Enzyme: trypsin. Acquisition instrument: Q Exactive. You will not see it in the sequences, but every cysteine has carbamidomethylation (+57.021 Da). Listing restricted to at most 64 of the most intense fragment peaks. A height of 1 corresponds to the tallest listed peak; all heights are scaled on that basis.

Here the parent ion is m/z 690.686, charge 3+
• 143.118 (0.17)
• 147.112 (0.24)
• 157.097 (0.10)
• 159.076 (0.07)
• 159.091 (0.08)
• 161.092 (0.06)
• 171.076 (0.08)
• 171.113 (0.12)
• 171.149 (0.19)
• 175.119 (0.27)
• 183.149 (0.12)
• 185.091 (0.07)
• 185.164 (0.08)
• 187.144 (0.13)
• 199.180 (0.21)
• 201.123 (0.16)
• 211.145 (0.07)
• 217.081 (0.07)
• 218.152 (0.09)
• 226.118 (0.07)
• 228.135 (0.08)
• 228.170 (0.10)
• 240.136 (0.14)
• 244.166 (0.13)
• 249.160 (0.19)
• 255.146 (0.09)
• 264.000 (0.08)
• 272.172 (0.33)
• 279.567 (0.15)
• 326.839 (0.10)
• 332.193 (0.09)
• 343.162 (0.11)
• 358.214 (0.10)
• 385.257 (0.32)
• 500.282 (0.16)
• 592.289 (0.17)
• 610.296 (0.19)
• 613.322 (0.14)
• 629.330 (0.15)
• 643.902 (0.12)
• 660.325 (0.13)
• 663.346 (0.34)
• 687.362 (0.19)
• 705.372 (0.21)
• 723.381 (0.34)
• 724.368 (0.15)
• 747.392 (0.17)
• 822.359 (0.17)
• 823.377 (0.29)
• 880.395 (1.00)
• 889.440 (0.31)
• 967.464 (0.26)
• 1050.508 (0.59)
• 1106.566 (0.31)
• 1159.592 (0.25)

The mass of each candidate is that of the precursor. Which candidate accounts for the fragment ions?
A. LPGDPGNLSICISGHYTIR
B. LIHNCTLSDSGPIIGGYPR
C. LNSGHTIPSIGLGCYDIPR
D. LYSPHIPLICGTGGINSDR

The answer is C. b and y ions matched to peaks: 2 for A, 2 for B, 11 for C and 2 for D.

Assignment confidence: 99%
What each peak is:
143.118 → int(IG-28)
157.097 → int(PS-28)
171.113 → int(IG)
175.119 → y1
183.149 → int(IP-28)
185.091 → int(PS)
201.123 → int(SI)
211.145 → int(IP)
228.135 → b2
255.146 → y2-17
272.172 → y2
385.257 → y3
500.282 → y4
592.289 → b6-18
610.296 → b6
663.346 → y5
705.372 → b7-18
723.381 → b7
823.377 → y6
880.395 → y7
1050.508 → y9